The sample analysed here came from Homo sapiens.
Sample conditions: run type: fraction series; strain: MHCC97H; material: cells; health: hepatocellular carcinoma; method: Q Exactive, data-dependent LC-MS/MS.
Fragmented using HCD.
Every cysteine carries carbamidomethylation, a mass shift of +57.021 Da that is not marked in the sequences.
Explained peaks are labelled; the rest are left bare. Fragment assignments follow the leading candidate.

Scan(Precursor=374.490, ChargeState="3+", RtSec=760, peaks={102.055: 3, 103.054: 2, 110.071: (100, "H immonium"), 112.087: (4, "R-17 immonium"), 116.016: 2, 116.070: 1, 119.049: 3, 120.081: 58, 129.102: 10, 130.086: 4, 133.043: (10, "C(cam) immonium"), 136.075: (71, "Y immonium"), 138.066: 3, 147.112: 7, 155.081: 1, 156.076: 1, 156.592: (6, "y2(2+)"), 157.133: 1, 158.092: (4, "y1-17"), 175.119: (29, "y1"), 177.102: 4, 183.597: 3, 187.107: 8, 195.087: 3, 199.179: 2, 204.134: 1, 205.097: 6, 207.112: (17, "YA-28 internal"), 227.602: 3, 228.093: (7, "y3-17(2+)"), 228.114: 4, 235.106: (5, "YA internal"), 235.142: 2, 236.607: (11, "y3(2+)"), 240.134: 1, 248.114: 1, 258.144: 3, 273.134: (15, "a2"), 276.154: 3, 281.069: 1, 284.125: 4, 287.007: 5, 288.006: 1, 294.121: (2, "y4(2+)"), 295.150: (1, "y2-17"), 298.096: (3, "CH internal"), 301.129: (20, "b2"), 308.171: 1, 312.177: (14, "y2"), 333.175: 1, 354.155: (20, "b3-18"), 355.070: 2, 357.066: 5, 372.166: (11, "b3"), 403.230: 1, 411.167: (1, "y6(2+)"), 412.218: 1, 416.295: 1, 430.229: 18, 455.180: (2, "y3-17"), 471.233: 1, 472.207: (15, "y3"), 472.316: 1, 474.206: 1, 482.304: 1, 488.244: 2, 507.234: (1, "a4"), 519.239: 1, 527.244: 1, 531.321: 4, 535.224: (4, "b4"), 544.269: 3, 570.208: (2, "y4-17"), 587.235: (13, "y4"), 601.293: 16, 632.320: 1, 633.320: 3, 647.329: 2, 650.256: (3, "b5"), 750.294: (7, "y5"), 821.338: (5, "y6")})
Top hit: HYAYDCHR [0.99]
Calculated monoisotopic mass: 1120.4509 Da | Explained intensity: 64% | Protein match: Serine/arginine-rich splicing factor 7 (SRSF7, Q16629) | Residues: 114-121 | Species: Homo sapiens | Neutral mass: 1120.448 Da | Residues whose order the peaks leave open: H1-Y2